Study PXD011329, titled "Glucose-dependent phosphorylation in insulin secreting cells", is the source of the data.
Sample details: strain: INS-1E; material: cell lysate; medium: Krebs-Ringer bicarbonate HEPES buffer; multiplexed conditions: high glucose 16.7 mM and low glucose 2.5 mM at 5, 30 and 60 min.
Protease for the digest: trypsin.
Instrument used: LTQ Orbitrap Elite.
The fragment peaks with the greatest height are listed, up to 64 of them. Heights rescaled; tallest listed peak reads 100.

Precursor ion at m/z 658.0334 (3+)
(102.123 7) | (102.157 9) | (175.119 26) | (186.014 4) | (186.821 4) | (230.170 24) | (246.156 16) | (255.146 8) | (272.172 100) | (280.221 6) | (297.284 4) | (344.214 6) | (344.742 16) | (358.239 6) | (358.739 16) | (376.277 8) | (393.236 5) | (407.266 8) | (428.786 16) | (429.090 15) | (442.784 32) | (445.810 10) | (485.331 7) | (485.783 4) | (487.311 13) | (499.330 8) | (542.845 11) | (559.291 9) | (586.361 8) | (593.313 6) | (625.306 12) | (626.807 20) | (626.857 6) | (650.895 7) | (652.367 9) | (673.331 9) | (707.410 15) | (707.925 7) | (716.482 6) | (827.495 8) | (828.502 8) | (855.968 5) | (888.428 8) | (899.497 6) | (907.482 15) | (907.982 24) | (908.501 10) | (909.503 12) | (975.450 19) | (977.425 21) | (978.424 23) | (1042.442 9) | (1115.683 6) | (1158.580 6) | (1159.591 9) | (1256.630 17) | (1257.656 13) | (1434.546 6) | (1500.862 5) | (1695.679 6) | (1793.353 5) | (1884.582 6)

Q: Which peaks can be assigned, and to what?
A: y(1) 175.119; y(2) 246.156; y(5) 559.291; y(6) 673.331; y(8) 888.428; y(9) 975.450; y(11) 1159.591; y(12) 1256.630; b(2) 716.482; b(2) 2+ 358.739; b(3) 2+ 407.266; b(4) 2+ 442.784; b(5) 2+ 499.330; b(6) 2+ 542.845; b(7) 2+ 586.361; b(9) 2+ 707.410; b(10) 1500.862; b(13) 2+ 899.497; prec-NH3 3+ 652.367; intact tag 230.170

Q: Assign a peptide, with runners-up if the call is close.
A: {"[TMT6plex]-K[TMT6plex]EPAISSQNSPEAR": "99%"}

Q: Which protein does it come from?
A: Transcription elongation factor A protein 1 (Tcea1, Q4KLL0), residues 91 to 104.

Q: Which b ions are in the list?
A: b2, b3, b4, b5, b6, b7, b9, b10 and b13.